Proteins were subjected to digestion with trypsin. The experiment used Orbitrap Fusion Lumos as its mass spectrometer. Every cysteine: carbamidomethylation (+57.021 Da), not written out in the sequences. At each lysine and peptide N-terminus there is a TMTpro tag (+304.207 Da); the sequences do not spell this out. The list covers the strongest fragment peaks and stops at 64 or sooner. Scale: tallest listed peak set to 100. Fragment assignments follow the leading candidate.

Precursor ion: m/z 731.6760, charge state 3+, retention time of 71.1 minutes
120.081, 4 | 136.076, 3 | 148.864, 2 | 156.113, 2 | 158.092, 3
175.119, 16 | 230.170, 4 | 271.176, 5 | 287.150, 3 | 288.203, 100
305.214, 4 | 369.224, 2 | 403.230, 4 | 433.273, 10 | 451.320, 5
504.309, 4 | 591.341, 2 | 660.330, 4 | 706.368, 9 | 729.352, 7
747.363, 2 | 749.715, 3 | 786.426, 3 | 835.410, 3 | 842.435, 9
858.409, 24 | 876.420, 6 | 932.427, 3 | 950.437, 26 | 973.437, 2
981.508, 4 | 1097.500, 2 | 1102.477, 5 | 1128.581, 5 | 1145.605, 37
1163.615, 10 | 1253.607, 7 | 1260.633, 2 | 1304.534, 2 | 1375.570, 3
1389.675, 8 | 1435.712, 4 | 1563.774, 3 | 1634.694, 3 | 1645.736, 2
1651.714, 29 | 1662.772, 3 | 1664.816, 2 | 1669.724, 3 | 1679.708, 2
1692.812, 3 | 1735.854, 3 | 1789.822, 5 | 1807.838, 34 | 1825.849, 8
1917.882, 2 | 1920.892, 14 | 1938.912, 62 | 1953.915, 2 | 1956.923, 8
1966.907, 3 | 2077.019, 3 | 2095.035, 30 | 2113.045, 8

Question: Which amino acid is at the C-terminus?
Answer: The residue is arginine (R).

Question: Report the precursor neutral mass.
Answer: 2192.006 Da, the result of (m/z minus 1.00728) times 3.

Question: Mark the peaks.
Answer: imm F at 120.081, y1-NH3 at 158.092, y1 at 175.119, y2-NH3 at 271.176, y2 at 288.203, tag ion at 305.214, y3 at 403.230, b1 at 433.273, b2 at 504.309, b3 at 591.341, y5 at 660.330, b4 at 706.368, y6-H3PO4 at 729.352, b5 at 835.410, y7-H3PO4 at 842.435, b6-H2O at 932.427, b6 at 950.437, b7 at 1097.500, y9-H3PO4 at 1145.605, b8 at 1253.607, y10-H3PO4 at 1260.633, y11-H3PO4 at 1389.675, b10-H3PO4 at 1435.712, b11-H3PO4 at 1563.774, y14-H3PO4 at 1662.772, b12-H3PO4 at 1692.812, b13-H3PO4 at 1807.838

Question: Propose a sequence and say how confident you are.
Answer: QASDEDFRIS(+79.97)QEDLR (confidence 99%)

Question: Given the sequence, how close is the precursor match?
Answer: We calculate m/z 731.6763, so the error is -0.4 ppm.